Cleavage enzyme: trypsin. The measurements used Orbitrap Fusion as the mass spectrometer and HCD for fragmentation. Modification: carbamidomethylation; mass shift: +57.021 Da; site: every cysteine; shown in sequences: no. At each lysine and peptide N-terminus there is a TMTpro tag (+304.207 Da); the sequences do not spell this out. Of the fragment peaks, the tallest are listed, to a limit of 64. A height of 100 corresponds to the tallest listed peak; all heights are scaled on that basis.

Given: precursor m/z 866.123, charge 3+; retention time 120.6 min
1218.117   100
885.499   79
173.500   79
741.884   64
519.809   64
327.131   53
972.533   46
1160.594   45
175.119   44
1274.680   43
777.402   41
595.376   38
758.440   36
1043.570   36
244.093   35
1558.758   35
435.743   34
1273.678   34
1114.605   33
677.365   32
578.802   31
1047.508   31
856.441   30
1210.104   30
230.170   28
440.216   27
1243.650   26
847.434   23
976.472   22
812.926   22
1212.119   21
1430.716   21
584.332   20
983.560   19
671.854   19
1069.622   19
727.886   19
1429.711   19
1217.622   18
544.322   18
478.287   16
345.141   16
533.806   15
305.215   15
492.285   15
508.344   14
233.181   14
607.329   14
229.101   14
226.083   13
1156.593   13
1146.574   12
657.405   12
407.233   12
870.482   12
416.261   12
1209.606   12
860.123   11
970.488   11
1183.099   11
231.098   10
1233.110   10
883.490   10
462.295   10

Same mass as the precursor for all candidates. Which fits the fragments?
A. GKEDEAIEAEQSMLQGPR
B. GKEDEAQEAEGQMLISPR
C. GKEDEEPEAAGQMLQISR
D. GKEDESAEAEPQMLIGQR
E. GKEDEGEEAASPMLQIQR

Answer: E
Matched fragment ions of the b and y series: 6 for A, 6 for B, 6 for C, 8 for D and 20 for E.

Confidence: near certain, 99%
Annotated peaks: y1 (175.119) | intact tag (305.215) | y3 (416.261) | b3^2 (462.295) | b4^2 (519.809) | y4 (544.322) | b5^2 (584.332) | y5 (657.405) | b7^2 (677.365) | b8^2 (741.884) | b9^2 (777.402) | b10^2 (812.926) | b11-H2O^2 (847.434) | b11^2 (856.441) | parent-H2O^3 (860.123) | y7 (885.499) | b13^2 (970.488) | y8 (972.533) | y9 (1043.570) | y10 (1114.605) | y11 (1243.650) | y13 (1429.711) | y13 iso1 (1430.716) | y14 (1558.758)
Probably mixed in: AHSVNGITEEANPTIYSGK (3+), giving y2 (508.344) | y3 (595.376) | y4 (758.440) | b6 (870.482) | b7 (983.560) | y7 (1069.622)